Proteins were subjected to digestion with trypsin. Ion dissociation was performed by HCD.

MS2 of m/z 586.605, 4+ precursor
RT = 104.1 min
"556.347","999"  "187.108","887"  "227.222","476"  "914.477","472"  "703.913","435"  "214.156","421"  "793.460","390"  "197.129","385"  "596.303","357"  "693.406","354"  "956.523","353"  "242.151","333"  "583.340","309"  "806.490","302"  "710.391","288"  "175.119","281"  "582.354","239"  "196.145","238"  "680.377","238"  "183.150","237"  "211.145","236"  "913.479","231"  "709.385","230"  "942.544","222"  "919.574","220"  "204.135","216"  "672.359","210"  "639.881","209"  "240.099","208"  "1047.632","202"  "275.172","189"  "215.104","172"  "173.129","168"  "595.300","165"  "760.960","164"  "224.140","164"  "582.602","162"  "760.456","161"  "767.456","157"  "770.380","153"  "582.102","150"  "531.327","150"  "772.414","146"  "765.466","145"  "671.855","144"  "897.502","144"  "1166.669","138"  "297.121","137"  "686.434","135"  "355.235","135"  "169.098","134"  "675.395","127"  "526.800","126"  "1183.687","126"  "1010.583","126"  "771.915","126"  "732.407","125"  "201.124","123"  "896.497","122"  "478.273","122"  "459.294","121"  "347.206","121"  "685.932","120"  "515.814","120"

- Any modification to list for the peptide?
  No reportable modification.

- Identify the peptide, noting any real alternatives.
  QLLGERLYPLIQILHPALAGK
Posterior probability: 0.99

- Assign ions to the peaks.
  556.347 y6
187.108 y2-NH3
703.913 b12-H2O^2+
214.156 a2
793.460 b7-NH3
693.406 y7
956.523 b8-NH3
242.151 b2
583.340 b10-H2O^2+
806.490 y8
582.354 precursor-NH3^4+
680.377 b6-NH3
183.150 int. PL-CO
211.145 int. PL
919.574 y9
204.135 y2
639.881 b11-H2O^2+
1047.632 y10
275.172 y3
760.960 b13-H2O^2+ 13C
224.140 b2-H2O
582.602 precursor-NH3^4+ 13C
760.456 b13-H2O^2+
767.456 y14^2+
582.102 precursor-H2O^4+
1166.669 b10-NH3
686.434 y13^2+ 13C
355.235 b3
169.098 int. PA
526.800 b9-H2O^2+
1183.687 b10
478.273 b8-H2O^2+
459.294 y5
347.206 y7^2+
685.932 y13^2+

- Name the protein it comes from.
  Polyadenylate-binding protein 1-like isoform X1 (pabpc1l, A0AC58G6B4), residues 555 to 575.

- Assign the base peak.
  The m/z 556.347 peak is y6, meaning the last 6 residues (PALAGK), charge 1+.